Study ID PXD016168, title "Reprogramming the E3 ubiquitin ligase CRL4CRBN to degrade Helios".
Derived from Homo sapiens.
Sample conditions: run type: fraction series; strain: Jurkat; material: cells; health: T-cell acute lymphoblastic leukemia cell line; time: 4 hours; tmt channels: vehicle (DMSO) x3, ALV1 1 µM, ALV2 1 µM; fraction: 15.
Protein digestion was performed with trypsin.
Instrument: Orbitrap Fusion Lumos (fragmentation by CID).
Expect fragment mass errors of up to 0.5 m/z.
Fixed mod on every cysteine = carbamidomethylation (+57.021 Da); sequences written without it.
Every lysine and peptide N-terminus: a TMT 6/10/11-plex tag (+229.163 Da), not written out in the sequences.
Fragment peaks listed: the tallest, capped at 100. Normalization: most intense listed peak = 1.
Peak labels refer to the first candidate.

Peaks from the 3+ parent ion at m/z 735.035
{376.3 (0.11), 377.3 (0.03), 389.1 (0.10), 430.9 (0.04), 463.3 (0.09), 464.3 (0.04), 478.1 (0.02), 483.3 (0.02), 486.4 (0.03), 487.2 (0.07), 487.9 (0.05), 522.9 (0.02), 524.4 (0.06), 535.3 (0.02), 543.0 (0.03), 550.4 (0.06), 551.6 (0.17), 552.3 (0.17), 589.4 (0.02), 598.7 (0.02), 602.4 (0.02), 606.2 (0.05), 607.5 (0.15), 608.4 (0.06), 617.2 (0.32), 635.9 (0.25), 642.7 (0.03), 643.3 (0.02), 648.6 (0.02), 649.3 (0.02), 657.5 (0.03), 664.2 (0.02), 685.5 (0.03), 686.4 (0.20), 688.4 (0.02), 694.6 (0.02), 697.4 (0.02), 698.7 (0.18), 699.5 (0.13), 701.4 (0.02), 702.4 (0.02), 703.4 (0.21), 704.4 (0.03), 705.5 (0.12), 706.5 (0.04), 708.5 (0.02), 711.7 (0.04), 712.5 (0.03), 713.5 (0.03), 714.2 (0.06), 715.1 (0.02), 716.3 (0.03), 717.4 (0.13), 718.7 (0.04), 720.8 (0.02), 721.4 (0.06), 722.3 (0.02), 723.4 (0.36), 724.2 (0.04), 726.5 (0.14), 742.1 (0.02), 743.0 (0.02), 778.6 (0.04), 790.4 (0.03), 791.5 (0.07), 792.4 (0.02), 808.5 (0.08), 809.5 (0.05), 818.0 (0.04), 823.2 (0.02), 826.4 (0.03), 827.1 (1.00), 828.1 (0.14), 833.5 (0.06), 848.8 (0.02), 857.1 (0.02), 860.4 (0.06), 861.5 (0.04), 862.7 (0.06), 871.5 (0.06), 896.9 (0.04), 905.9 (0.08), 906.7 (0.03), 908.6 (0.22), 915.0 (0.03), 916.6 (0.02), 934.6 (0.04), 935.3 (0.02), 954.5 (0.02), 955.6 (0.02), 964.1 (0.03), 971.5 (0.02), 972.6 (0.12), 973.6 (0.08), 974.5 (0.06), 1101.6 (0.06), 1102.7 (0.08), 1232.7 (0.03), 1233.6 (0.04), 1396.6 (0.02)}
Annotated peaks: 376.3 [y1 +K], 463.3 [y2 +S], 550.4 [y3 +S], 607.5 [y4 +G], 721.4 [y5 +N], 808.5 [y6 +S], 971.5 [y7 +Y], 1102.7 [y8 +M], 552.3 [y8^2+], 860.4 [b6], 1101.6 [b8 +IQ], 551.6 [b8^2+], 1232.7 [b9 +M], 617.2 [b9^2+], 698.7 [b10^2+ +Y], 827.1 [b13^2+ +SNG], 703.4 [y5-H2O], 791.5 [y6-NH3], 955.6 [b7-H2O], 377.3 [y1 M+1], 608.4 [y4 M+1], 722.3 [y5 M+1], 792.4 [y6-NH3 M+1], 809.5 [y6 M+1], 861.5 [b6 M+1]
Rank 1: QGAENMIQMYSNGSSK
Confidence: 0.99
Runners-up: none in contention
Modified residues: only the fixed ones | Molecular formula: C86[13C]8H153N23[15N]2O31S2 | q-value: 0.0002 | Protein: Serine/threonine-protein kinase N2 (PKN2, Q16513) | Species: Homo sapiens | Order not fixed by the main ion series: Q1-M6, I7-Q8